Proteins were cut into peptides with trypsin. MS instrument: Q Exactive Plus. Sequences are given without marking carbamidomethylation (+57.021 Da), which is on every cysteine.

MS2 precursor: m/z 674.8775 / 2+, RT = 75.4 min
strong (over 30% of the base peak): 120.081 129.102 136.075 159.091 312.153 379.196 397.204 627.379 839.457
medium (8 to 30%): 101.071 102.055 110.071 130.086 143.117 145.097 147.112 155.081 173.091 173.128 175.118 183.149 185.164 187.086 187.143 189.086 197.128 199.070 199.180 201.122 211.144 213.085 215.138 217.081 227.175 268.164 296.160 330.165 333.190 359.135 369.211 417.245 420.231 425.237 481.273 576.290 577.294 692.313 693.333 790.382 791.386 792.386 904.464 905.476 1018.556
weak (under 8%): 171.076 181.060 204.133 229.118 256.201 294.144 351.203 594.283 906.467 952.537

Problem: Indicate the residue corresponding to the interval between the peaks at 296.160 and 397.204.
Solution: They sit 101.044 apart, and that matches threonine (T) (residue mass 101.048).

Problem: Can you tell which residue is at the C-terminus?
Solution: K = lysine.

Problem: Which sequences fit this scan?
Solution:
1. (-17.03)-QLATLPDPLGNVK, 0.99

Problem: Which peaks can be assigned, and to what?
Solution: 379.196 -> b4-H2O; 627.379 -> y6; 839.457 -> y8; 397.204 -> b4; 129.102 -> y1-H2O; 147.112 -> y1; 130.086 -> y1-NH3; 417.245 -> y4; 296.160 -> b3; 101.071 -> imm Q; 268.164 -> a3; 481.273 -> internal PLGNV; 197.128 -> a2; 420.231 -> y8(2+); 369.211 -> a4; 594.283 -> internal PDPLGN; 952.537 -> y9

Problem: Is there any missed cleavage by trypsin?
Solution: It has none.

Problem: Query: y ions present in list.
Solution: y1, y4, y6, y8 and y9.

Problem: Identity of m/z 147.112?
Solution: The m/z 147.112 peak is y1, meaning the last residue (K), charge 1+.

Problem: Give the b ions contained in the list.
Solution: b3 and b4.